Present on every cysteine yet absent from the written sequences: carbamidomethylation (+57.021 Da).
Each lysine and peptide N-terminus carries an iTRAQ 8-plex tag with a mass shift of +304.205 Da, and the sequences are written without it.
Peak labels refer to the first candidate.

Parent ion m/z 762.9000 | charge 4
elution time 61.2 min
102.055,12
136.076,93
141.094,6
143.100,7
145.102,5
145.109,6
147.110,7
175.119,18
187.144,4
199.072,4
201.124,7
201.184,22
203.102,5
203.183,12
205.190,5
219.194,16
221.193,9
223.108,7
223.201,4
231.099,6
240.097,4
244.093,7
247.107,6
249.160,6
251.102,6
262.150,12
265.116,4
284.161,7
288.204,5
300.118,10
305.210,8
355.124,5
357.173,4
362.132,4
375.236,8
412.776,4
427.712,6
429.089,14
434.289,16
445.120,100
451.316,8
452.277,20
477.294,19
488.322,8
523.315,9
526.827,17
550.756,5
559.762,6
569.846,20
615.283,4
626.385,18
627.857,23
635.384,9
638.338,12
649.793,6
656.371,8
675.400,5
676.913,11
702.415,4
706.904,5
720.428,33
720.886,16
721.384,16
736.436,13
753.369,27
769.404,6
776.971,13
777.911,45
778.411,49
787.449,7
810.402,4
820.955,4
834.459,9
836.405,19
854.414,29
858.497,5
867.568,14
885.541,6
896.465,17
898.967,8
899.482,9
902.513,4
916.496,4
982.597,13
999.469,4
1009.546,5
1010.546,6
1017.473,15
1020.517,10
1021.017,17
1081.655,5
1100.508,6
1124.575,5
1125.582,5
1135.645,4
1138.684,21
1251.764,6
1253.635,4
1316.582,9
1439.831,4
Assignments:
  175.119 y1 +R
  262.150 y2 +S
  375.236 y3 +I
  488.322 y4 +L
  635.384 y5 +F
  736.436 y6 +T
  896.465 y7 +C
  1009.546 y8 +L
  1124.575 y9 +D
  412.776 b2++ +SK
  477.294 b3++ +E
  526.827 b4++ +V
  627.857 b6++ +SD
  656.371 b7++ +G
  720.886 b8++ +E
  777.911 b9++ +N
  834.459 b10++ +L
  898.967 b11++ +E
  1020.517 b13++ +QD
  769.404 b9-NH3++
  357.173 internal-ENL
  102.055 imm(E)
  305.210 tag ion
  721.384 b8++ iso1
  778.411 b9++ iso1
  899.482 b11++ iso1
  1021.017 b13++ iso1
  1125.582 y9 iso1
Peptide call: SKEVSDGENLEQDLCTFLISR
Confidence in the match: 99%
Mods: only the fixed ones
Molecular formula: C116[13C]14H214N34[15N]2O45S
Bonds covered: 18 of 20
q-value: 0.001
Protein match: Phosphatidylinositol 3-kinase catalytic subunit type 3 (Pik3c3, O88763)
Measured neutral mass: 3047.571 Da
Another precursor seems to contribute: FADDTYTESYISTIGVDFKIR [z=4] - y2 288.204, b2 523.315, b3 638.338, b4 753.369, b5 854.414, y4 867.568, y5 982.597, b6 1017.473, y6 1081.655, y7 1138.684, y8 1251.764, y10 1439.831

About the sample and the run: Organism(s): Rattus rattus. Conditions of this sample: material: INS-1E insulinoma cells; strain: INS-1E. The proteins had been digested by trypsin. Instrument used: LTQ Orbitrap Velos. Fragmentation used: HCD.